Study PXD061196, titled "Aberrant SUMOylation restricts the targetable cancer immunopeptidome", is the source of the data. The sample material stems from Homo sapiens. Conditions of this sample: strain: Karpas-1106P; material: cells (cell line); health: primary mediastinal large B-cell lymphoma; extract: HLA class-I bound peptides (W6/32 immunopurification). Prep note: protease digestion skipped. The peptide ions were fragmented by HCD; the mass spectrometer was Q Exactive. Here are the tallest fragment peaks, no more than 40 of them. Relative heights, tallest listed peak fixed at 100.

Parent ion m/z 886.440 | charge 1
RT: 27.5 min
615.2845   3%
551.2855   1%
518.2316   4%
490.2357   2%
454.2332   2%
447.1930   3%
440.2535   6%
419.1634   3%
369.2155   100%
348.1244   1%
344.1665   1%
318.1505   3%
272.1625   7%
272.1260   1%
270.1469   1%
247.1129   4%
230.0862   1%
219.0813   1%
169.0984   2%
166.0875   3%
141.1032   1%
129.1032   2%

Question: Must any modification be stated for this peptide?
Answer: Yes, specifically oxidation on M2.

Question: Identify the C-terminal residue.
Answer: V, that is, valine.

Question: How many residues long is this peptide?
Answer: It has 9 residues.

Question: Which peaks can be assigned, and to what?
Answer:
mz,ion
141.1032,int AP-CO
169.0984,int AP
219.0813,int M[Oxidation]A
247.1129,b2
272.1260,int AEA
272.1625,y3
318.1505,b3
348.1244,int M[Oxidation]AE
369.2155,y4
419.1634,int M[Oxidation]AEA
440.2535,y5
447.1930,b4
454.2332,b5-CH4SO
490.2357,a5
518.2316,b5
551.2855,y6-H2O
615.2845,b6

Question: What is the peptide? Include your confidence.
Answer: VM[Oxidation]AEAPPGV
Confidence: firm